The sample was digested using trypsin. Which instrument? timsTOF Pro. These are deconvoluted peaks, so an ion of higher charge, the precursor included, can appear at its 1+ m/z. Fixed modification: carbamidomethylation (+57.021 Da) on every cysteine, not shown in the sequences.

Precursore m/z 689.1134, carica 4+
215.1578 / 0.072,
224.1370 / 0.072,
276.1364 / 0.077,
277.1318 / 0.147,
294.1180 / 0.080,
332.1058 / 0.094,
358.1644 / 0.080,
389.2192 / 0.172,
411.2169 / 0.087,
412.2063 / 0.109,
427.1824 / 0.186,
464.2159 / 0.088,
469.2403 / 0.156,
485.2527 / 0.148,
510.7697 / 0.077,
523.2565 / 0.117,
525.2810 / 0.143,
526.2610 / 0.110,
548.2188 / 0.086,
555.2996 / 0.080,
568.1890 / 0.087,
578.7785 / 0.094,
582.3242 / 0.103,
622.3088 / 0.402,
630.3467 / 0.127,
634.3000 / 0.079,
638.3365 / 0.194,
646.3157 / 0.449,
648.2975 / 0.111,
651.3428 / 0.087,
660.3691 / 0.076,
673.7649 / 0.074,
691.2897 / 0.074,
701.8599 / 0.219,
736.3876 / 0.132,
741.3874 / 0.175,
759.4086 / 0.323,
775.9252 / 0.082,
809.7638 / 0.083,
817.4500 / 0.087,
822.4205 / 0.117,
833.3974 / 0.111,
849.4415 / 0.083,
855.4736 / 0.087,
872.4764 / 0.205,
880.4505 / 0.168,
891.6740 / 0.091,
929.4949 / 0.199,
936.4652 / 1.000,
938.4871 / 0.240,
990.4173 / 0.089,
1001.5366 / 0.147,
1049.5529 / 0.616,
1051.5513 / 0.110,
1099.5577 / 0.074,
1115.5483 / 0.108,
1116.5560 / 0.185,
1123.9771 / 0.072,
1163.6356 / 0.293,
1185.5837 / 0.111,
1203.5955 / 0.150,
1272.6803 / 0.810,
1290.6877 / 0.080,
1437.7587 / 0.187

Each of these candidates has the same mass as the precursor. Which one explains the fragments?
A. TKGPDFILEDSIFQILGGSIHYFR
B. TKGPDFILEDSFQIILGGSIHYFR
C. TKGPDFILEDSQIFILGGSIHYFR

A: TKGPDFILEDSIFQILGGSIHYFR.

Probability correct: 0.99
Peaks accounted for: internal FQ (276.1364); internal EDS (332.1058); internal IFQ (389.2192); y3 (485.2527); y9^2+ (525.2810); y4 (622.3088); b6 (646.3157); b7-18 (741.3874); b7 (759.4086); y13^2+ (775.9252); y6 (822.4205); b8-17 (855.4736); b8 (872.4764); b17-17^2+ (929.4949); y8 (936.4652); b9 (1001.5366); y9 (1049.5529); b10 (1116.5560); b11-18 (1185.5837); b11 (1203.5955); y11-18 (1272.6803); y11 (1290.6877); y12 (1437.7587)